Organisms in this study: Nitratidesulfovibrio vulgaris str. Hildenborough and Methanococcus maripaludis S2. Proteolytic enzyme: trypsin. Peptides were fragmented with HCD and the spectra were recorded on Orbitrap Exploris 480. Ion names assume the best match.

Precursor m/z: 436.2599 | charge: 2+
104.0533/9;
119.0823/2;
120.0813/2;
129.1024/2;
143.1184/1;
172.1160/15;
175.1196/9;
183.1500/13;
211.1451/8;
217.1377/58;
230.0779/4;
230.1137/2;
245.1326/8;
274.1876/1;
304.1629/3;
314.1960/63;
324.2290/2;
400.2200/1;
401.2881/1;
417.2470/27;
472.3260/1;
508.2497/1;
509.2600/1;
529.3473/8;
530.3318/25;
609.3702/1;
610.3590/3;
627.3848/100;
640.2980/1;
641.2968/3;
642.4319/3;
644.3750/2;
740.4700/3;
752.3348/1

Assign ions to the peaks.
175.12 (y1), 304.16 (y2), 417.25 (y3), 530.33 (y4), 627.38 (y5), 314.20 (y5++), 740.47 (y6), 245.13 (b2), 400.22 (y3-NH3), 609.37 (y5-H2O), 610.36 (y5-NH3), 217.14 (a2), 183.15 (int(LP-CO)), 211.15 (int(LP)), 324.23 (int(LPL)), 104.05 (M immonium)

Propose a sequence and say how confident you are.
MLPLLER
Estimated confidence: secure

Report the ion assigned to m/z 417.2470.
It is y3 at m/z 417.2470: the last 3 residues (LER), charge 1+.